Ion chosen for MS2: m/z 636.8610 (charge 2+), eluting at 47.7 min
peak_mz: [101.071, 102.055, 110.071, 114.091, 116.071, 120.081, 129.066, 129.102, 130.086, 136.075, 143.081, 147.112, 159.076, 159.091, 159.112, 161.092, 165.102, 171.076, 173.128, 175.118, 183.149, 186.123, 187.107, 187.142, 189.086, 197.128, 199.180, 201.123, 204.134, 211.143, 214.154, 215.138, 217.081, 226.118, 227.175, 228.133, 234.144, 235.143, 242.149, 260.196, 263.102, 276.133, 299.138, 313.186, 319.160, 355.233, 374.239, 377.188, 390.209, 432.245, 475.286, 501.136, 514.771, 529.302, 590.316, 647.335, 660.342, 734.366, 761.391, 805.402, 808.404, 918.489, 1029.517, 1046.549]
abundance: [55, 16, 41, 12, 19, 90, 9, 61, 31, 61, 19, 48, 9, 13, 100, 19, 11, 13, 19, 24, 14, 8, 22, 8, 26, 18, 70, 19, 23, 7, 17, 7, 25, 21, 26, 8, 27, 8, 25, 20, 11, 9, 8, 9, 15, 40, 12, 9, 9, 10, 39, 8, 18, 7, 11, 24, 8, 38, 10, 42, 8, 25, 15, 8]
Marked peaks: 101.07 [imm. Q], 129.10 [y1-H2O], 130.09 [y1-NH3], 147.11 [y1], 199.18 [a2], 227.18 [b2], 260.20 [y2], 313.19 [int QLA], 355.23 [b3], 374.24 [y3], 475.29 [y4], 514.77 [y10-H2O 2+], 590.32 [y5], 647.34 [y6], 734.37 [y7], 805.40 [y8], 918.49 [y9], 1029.52 [y10-NH3], 1046.55 [y10]
Likeliest peptide: LIQLASGN(+0.98)TNLK
Est. probability: 98%
Also possible: none
PTMs: deamidation on N8
Calculated mass: 1271.7085 Da
Mass error: -0.8 ppm
Share of listed intensity explained: 41%
Neutral mass: 1271.707 Da

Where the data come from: Origin (species): Drosophila melanogaster. Protein cleavage by trypsin. Acquired on Q Exactive with HCD.